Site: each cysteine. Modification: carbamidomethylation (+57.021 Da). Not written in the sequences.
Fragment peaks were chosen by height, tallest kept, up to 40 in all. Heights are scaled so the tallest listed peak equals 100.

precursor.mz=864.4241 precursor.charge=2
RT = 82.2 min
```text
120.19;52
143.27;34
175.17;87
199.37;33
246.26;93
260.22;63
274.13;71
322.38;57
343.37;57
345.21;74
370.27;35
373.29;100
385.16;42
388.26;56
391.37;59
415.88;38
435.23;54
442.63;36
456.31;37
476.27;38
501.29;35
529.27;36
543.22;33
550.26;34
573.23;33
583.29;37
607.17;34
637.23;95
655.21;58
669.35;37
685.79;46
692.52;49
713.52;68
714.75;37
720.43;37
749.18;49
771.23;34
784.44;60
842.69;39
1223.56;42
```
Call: MGIGGLDK[Carbamyl]EFSDIFR, probability 80%
Neutral mass: 1726.834 Da
Fragment matches: y5 (637.23), y1 (175.17), a3 (274.13), y6 (784.44), y2 (322.38), y3 (435.23), imm. F (120.19), b6 (529.27), y4 (550.26)

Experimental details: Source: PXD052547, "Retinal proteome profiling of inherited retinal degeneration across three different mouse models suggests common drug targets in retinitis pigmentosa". The sample was sourced from Mus musculus. Recorded for this sample: material: retina; genotype: RhoP23H/WT heterozygous; health: retinitis pigmentosa model (autosomal dominant). Digestion protease: trypsin. Mass spectrometer Orbitrap Fusion Lumos, fragmentation HCD. Expect fragment mass errors of up to 0.5 m/z.